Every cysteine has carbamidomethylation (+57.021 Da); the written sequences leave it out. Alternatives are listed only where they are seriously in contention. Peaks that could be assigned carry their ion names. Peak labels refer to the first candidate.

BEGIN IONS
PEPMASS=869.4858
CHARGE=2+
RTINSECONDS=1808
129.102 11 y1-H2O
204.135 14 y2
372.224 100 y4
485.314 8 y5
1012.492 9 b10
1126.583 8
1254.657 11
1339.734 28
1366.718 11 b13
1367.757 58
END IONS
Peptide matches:
#1 TGRNPQTGAEIKIPAGK (confidence 90%)
Mass error: +2.1 ppm
Cleavages seen: 4 of 16
From protein: HU family DNA-binding protein (NMQ05_17290, A0ACD4B633)
Residues: 64-80
Stretches of unproven order: T1-E10, I11-K12, P14-A15, G16-K17

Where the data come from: Derived from Microbacterium sp. The sample: strain: Viu2A. The proteins were cleaved with trypsin. Recorded on Q Exactive HF.